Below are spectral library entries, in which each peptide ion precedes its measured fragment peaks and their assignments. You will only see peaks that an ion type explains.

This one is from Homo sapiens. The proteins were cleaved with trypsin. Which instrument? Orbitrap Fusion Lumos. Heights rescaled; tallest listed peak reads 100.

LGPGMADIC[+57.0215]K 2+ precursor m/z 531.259
948.43 | 24 = y9; 891.41 | 13 = y8; 794.35 | 57 = y7; 737.33 | 19 = y6; 642.30 | 2 = b7; 606.29 | 28 = y5
535.26 | 11 = y4; 522.26 | 2 = precursor-H2O++; 474.72 | 14 = y9++; 472.19 | 8 = internal PGMAD; 465.71 | 4 = y9-H2O++; 446.21 | 100 = y8++
420.23 | 12 = y3; 357.16 | 2 = internal PGMA; 343.14 | 2 = internal GPGM; 325.19 | 2 = b4; 307.14 | 16 = y2; 286.12 | 4 = internal PGM
212.10 | 3 = internal GPG; 171.11 | 5 = b2; 155.08 | 14 = internal GP; 147.11 | 9 = y1; 143.12 | 4 = a2; 133.04 | 2 = imm(C(cam))
130.09 | 3 = y1-NH3; 129.10 | 15 = y1-H2O; 127.09 | 9 = internal GP-CO
How sure: very high, 99%

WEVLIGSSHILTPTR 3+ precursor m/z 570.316
1294.75 | 11 = y12; 1181.66 | 38 = y11; 1068.58 | 100 = y10; 1011.56 | 16 = y9; 924.52 | 18 = y8; 837.49 | 26 = y7
761.93 | 17 = y14++; 752.92 | 14 = y14-H2O++; 700.44 | 64 = y6; 697.41 | 53 = y13++; 647.88 | 61 = y12++; 591.33 | 76 = y11++
587.35 | 94 = y5; 564.64 | 20 = precursor-NH3+++; 534.79 | 64 = y10++; 525.79 | 7 = y10-H2O++; 474.27 | 44 = y4; 462.77 | 10 = y8++
419.25 | 14 = y7++; 415.20 | 26 = b3; 373.22 | 40 = y3; 369.15 | 9 = internal GSSH; 356.19 | 9 = y3-NH3; 342.20 | 11 = internal EVL
316.13 | 95 = b2; 288.13 | 35 = a2; 229.12 | 13 = internal EV; 215.14 | 13 = internal LT; 213.16 | 23 = internal VL; 201.12 | 11 = internal EV-CO
199.11 | 7 = internal TP; 185.16 | 26 = internal VL-CO; 175.12 | 19 = y1; 159.09 | 86 = imm(W)
How sure: very high, 99%